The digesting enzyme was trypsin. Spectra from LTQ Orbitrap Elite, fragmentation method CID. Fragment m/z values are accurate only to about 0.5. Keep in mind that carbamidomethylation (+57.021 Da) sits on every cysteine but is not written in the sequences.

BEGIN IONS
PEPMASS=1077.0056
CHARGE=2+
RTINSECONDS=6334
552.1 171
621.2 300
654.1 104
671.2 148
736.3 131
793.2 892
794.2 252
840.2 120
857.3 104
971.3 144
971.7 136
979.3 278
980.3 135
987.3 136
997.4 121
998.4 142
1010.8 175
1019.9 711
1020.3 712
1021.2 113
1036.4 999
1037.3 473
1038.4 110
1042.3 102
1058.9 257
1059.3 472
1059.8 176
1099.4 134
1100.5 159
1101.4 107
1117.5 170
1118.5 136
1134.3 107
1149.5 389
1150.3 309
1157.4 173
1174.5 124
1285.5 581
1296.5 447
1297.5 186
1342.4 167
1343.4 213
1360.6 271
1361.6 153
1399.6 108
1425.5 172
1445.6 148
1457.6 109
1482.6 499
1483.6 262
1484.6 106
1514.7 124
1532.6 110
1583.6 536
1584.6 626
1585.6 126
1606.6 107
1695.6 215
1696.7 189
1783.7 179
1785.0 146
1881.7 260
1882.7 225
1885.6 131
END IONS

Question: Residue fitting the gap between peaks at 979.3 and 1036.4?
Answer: Measured gap 57.1 versus residue mass 57.0: a match to glycine (G).

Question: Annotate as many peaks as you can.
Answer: 621.2 y4 | 736.3 y5 +D | 793.2 y6 +G | 979.3 y7 +W | 1036.4 y8 +G | 1149.5 y9 +L | 1296.5 y10 +F | 1425.5 y11 +E | 1482.6 y12 +G | 1583.6 y13 +T | 1696.7 y14 +I | 1783.7 y15 +S | 971.3 y17++ +GT | 1020.3 y18++ +P | 671.2 b7 | 857.3 b9 +GE | 1117.5 b11 +FL | 1174.5 b12 +G | 1360.6 b13 +W | 1532.6 b15 +GD | 1695.6 b16 +Y | 1881.7 b17 +W | 552.1 b6-H2O | 987.3 b10-NH3 | 1099.4 b11-H2O | 1100.5 b11-NH3 | 1157.4 b12-NH3 | 1343.4 b13-NH3 | 1399.6 b14-H2O | 794.2 y6 13C | 980.3 y7 13C | 1037.3 y8 13C | 1101.4 b11-NH3 13C | 1118.5 b11 13C | 1150.3 y9 13C | 1297.5 y10 13C | 1361.6 b13 13C | 1483.6 y12 13C | 1584.6 y13 13C | 1882.7 b17 13C

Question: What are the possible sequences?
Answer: NPGTSITGEFLGWGDYWPR
How sure: firm, 99%